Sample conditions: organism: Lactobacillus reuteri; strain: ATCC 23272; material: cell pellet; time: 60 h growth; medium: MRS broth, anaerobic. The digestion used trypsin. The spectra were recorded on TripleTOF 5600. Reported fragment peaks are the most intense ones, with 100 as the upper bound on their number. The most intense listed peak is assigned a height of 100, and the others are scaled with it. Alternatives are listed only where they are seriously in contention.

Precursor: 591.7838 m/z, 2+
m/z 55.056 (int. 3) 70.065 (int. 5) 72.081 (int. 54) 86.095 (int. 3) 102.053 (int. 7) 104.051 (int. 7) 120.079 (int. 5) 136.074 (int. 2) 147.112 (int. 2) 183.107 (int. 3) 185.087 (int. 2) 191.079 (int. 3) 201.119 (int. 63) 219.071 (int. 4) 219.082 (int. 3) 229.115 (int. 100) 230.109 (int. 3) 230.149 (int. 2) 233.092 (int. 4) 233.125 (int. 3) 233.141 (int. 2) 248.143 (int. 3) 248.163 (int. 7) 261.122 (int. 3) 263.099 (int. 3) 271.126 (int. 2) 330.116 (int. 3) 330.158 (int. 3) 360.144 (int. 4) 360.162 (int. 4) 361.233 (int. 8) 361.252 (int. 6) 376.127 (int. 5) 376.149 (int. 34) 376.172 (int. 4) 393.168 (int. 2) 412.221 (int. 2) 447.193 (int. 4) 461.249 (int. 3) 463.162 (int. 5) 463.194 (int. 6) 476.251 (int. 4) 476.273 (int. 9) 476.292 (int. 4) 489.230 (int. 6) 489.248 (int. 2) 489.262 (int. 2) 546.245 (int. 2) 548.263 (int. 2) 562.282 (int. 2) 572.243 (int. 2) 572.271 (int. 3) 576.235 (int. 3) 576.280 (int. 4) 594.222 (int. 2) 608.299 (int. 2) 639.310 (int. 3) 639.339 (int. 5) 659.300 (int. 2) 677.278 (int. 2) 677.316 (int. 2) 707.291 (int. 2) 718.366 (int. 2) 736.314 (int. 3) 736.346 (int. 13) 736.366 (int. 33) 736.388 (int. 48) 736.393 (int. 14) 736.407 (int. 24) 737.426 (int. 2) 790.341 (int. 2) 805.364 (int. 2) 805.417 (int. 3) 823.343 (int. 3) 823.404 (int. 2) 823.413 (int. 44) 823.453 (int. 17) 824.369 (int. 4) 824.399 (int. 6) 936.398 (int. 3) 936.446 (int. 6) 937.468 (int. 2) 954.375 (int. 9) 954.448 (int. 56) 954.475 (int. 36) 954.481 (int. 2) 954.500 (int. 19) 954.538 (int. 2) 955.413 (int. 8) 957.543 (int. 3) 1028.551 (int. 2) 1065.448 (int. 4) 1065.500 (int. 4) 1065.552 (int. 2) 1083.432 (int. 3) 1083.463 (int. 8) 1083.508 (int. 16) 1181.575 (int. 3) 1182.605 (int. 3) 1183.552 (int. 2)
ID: VEMSPYDLTK (secure)
Error: -9.1 ppm
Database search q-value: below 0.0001
Species: Limosilactobacillus reuteri
Annotated peaks:
* 70.065 = imm(P)
* 72.081 = imm(V)
* 86.095 = imm(L/I)
* 102.053 = imm(E)
* 104.051 = imm(M)
* 136.074 = imm(Y)
* 147.112 = y1
* 201.119 = a2
* 219.082 = internal-MS
* 229.115 = b2
* 230.149 = y2-H2O
* 233.125 = internal-PY-CO
* 248.163 = y2
* 261.122 = internal-PY
* 360.162 = b3
* 361.252 = y3
* 376.149 = internal-PYD
* 412.221 = y7^2+
* 447.193 = b4
* 476.273 = y4
* 489.230 = internal-PYDL
* 639.339 = y5
* 707.291 = b6
* 718.366 = y6-H2O
* 736.388 = y6
* 805.417 = y7-H2O
* 823.413 = y7
* 936.446 = y8-H2O
* 937.468 = y8-NH3
* 954.448 = y8
* 1065.500 = y9-H2O
* 1083.508 = y9